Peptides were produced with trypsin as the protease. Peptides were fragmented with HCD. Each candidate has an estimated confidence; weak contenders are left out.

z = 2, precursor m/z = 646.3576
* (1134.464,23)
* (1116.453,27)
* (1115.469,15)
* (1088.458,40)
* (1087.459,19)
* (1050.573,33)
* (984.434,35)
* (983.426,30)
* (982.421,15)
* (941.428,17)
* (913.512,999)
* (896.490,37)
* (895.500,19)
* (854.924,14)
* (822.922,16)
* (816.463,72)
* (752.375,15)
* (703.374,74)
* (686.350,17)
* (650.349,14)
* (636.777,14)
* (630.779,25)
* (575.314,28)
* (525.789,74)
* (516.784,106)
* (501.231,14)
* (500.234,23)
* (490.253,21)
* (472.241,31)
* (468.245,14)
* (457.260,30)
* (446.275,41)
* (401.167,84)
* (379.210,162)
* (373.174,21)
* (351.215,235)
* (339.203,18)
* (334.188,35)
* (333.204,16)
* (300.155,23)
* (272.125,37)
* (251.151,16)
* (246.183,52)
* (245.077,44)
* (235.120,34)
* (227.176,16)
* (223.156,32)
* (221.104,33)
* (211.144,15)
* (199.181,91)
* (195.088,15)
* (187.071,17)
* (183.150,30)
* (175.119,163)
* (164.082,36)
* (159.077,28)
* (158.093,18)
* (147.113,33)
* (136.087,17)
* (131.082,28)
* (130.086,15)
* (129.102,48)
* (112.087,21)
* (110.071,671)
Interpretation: AGLHPIQESLAR
Probability correct: 99%
Runners-up: none close
Matched intensity: 73%
Cleavages seen: 7 of 11
Neutral mass: 1290.701 Da
Annotation:
110.07 → immonium H
112.09 → immonium R-17
158.09 → y1-17
175.12 → y1
183.15 → PI-28 internal
211.14 → PI internal
223.16 → LH-28 internal
235.12 → HP internal
251.15 → LH internal
339.20 → PIQ internal
351.22 → a4
379.21 → b4
446.28 → y4
457.26 → y8(2+)
468.25 → PIQE internal
516.78 → y9-18(2+)
525.79 → y9(2+)
575.31 → y5
686.35 → y6-17
703.37 → y6
816.46 → y7
895.50 → y8-18
896.49 → y8-17
913.51 → y8
1050.57 → y9